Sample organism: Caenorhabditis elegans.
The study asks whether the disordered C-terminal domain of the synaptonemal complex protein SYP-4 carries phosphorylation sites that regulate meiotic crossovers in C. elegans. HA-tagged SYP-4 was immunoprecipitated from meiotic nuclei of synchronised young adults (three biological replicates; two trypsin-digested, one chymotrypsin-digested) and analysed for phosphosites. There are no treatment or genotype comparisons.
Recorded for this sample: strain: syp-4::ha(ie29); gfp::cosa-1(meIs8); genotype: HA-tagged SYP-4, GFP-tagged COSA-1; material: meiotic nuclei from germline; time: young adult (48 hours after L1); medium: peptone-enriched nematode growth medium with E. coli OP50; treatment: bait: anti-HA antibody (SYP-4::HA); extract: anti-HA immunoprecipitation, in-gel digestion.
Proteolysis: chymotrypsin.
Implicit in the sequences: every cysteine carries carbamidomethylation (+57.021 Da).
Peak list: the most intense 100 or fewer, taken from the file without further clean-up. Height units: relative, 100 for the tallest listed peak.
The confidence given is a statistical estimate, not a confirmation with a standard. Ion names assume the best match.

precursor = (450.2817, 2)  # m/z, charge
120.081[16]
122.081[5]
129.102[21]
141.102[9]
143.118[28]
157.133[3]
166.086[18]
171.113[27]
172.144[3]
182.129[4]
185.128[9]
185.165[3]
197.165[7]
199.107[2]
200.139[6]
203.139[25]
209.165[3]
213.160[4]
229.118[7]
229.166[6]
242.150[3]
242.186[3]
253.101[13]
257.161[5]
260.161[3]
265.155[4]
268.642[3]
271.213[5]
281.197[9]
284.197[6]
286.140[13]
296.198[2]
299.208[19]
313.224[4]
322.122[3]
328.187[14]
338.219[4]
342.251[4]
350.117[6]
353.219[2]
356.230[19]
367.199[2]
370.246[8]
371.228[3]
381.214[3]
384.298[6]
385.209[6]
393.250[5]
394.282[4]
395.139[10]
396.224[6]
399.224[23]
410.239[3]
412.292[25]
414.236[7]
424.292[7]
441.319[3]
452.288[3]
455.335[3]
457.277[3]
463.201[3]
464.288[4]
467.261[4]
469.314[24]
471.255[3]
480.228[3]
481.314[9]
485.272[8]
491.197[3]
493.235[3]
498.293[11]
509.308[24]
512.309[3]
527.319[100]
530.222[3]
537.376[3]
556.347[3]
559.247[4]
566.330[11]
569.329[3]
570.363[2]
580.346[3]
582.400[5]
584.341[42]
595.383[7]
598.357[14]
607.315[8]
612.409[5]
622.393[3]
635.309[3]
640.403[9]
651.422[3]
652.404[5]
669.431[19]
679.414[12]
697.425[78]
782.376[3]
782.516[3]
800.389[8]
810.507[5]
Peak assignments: 203.139 = y2 +LA, 260.161 = y3 +G, 200.139 = b2 +KA, 299.208 = b3 +V, 412.292 = b4 +L, 527.319 = b5 +D, 640.403 = b6 +I, 697.425 = b7 +G, 810.507 = b8 +L, 185.128 = y2-H2O, 242.150 = y3-H2O, 182.129 = b2-H2O, 281.197 = b3-H2O, 394.282 = b4-H2O, 509.308 = b5-H2O, 622.393 = b6-H2O, 679.414 = b7-H2O, 172.144 = a2, 271.213 = a3, 384.298 = a4, 612.409 = a6, 669.431 = a7, 782.516 = a8, 284.197 = internal AVL, 286.140 = internal DIG, 328.187 = internal VLD, 399.224 = internal AVLD
Candidate sequences:
1) KAVLDIGLA (prob. 99%)
PTMs: none; Elemental formula: C41H74N10O12; Monoisotopic mass: 898.5488 Da; Matched intensity: 46%; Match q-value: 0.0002; Source protein: Large ribosomal subunit protein uL18 (rpl-5, P49405); Observed mass: 898.549 Da; Termini: one end was not made by the enzyme